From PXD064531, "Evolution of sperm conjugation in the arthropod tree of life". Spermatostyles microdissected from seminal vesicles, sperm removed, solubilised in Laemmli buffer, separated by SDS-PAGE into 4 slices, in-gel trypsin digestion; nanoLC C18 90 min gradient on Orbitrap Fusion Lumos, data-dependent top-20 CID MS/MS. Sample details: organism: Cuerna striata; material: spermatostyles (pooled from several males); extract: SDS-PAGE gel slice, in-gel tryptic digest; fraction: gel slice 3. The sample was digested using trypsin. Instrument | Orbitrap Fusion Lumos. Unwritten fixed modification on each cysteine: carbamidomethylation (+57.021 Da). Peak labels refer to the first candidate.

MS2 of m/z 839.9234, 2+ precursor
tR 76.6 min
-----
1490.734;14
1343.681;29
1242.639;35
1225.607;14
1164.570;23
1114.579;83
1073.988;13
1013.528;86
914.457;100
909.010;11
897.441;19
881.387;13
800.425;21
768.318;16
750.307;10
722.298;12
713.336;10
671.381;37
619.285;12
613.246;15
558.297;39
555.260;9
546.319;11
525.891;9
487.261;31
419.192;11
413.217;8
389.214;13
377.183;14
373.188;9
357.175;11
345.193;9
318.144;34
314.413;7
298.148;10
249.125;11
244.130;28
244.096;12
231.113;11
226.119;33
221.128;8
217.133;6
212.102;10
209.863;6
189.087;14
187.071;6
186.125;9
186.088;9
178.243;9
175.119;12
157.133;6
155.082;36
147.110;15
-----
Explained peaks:
189.087 b2
221.128 internal TF-CO
226.119 y2-H2O
231.113 internal TF-H2O
244.130 y2
249.125 internal TF
318.144 b3-H2O
357.175 internal NEL
377.183 internal FTQ
419.192 b4-H2O
487.261 y4
558.297 y5
671.381 y6
800.425 y7
897.441 y8-NH3
914.457 y8
1013.528 y9
1114.579 y10
1225.607 y11-NH3
1242.639 y11
1343.681 y12
1490.734 y13
Shortlist:
1. STFTQTVNELASRPQ (prob. 0.99)
PTMs: none
Calculated mass: 1677.8322 Da
Share of listed intensity explained: 66%
Bond coverage: 11 of 14
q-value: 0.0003
Peptide ends: one end was not made by the enzyme
Order not fixed by the main ion series: S1-T2, S12-R13, P14-Q15